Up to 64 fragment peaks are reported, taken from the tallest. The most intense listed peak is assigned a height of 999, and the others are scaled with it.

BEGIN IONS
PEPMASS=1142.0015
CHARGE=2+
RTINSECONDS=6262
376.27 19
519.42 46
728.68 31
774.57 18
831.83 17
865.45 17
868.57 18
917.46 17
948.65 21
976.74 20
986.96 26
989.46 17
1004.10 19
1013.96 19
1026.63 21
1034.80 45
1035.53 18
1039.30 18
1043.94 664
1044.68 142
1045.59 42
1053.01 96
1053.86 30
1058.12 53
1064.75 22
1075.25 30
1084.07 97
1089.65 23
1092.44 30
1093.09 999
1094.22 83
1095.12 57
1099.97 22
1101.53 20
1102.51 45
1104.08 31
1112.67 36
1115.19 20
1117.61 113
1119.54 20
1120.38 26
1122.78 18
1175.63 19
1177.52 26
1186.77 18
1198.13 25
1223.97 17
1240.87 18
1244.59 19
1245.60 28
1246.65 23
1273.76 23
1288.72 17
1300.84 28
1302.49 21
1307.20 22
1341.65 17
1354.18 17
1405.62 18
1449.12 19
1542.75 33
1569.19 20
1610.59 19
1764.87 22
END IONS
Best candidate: [TMT6plex]-SSDWS[Phospho]S[Phospho]EEEEPVRK[TMT6plex], probability 75%; else [TMT6plex]-S[Phospho]S[Phospho]DWSSEEEEPVRK[TMT6plex], probability 10%; else [TMT6plex]-S[Phospho]SDWSS[Phospho]EEEEPVRK[TMT6plex], probability 5%
Protein match: Atlastin-1 (Atl1, Q8BH66); Protein positions: 18-31; Protein's organism: Mus musculus; Precursor neutral mass: 2281.988 Da
Peak annotations, assuming the first: 728.68: y4; 986.96: y6 +EE; 1764.87: y11; 519.42: b3 +[TMT6plex]-SSD; 774.57: b5-H3PO4; 1093.09: precursor-H3PO4^2+

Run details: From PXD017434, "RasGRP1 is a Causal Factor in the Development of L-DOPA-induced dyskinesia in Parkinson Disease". The sample originates from Mus musculus. The sample: material: striatum; treatment: L-DOPA; extract: phosphopeptide enrichment (Fe-NTA). The peptides result from digestion with trypsin. Tandem mass spectra were obtained on Orbitrap Fusion by means of CID fragmentation. Fragments were measured at unit resolution, so match them within 0.5 m/z.